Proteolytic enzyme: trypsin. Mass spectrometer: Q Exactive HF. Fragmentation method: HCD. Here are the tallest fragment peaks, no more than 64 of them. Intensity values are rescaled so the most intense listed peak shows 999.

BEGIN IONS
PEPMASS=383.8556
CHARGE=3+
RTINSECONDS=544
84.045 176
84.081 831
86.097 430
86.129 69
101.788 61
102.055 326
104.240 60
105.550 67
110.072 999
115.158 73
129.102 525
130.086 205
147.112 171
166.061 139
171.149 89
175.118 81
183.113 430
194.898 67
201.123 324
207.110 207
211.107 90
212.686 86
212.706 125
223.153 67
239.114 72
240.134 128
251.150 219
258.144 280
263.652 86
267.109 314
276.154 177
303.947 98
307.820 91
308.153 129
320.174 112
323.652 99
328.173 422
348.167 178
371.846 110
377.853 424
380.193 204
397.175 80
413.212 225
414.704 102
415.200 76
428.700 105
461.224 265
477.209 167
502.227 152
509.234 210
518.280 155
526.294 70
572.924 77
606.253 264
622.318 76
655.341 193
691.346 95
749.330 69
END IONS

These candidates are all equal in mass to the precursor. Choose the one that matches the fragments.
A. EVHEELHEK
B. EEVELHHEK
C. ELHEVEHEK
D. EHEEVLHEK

EVHEELHEK, labeled A. Matching b and y ions: 10 for A, 5 for B, 7 for C and 8 for D.

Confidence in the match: secure
Peaks accounted for: {"Imm-E-H2O": 84.045, "Imm-K-NH3": 84.081, "Imm-L/I": 86.097, "a1": 102.055, "Imm-H": 110.072, "y1-H2O": 129.102, "y1-NH3": 130.086, "y1": 147.112, "a2": 201.123, "y3++": 207.110, "b2-H2O": 211.107, "int(LH-CO)": 223.153, "int(HE-CO)": 239.114, "int(LH)": 251.150, "y2-H2O": 258.144, "y4++": 263.652, "int(HE)": 267.109, "y2": 276.154, "y7+++": 307.820, "y5++": 328.173, "b3-H2O": 348.167, "p-H2O+++": 377.853, "int(ELH)": 380.193, "y3": 413.212, "b7-H2O++": 428.700, "y7++": 461.224, "b4-H2O": 477.209, "b8++": 502.227, "int(HEEL)": 509.234, "y4": 526.294, "b5-H2O": 606.253, "y5": 655.341}